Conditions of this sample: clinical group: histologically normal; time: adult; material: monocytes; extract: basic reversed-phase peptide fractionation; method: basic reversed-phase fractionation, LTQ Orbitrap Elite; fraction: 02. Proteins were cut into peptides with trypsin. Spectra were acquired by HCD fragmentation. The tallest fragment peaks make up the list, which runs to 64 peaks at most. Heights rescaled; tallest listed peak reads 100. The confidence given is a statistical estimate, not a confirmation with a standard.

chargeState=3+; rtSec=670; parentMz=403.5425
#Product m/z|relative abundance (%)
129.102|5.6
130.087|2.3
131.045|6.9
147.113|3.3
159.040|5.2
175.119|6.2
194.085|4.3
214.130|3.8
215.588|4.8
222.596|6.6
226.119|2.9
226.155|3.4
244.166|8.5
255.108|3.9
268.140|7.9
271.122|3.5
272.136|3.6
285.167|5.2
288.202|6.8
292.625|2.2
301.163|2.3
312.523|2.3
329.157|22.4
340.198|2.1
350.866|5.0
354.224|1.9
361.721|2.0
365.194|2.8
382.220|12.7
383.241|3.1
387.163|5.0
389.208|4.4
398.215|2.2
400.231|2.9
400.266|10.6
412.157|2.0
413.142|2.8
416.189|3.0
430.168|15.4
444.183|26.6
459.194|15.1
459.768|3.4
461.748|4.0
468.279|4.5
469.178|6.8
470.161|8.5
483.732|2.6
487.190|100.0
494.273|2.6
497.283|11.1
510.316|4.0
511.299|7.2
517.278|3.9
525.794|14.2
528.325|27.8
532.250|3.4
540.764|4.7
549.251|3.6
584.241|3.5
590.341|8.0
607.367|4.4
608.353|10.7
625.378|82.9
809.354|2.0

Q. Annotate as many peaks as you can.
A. 147.113: y1; 244.166: y2; 400.266: y3; 528.325: y4; 625.378: y5; 361.721: y6++; 468.279: y8++; 312.523: y8+++; 525.794: y9++; 350.866: y9+++; 159.040: b1; 430.168: b3; 215.588: b3++; 487.190: b4; 584.241: b5; 292.625: b5++; 809.354: b7; 129.102: y1-H2O; 130.087: y1-NH3; 226.155: y2-H2O; 383.241: y3-NH3; 510.316: y4-H2O; 511.299: y4-NH3; 608.353: y5-NH3; 459.768: y8-NH3++; 517.278: y9-NH3++; 412.157: b3-H2O; 413.142: b3-NH3; 469.178: b4-H2O; 470.161: b4-NH3; 131.045: a1; 459.194: a4; 214.130: internal RG; 226.119: internal PQ; 272.136: internal DR; 285.167: internal QR; 329.157: internal DRG; 382.220: internal PQR

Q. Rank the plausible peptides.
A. (carb)-DDRGPPQRPK
Confidence: 99%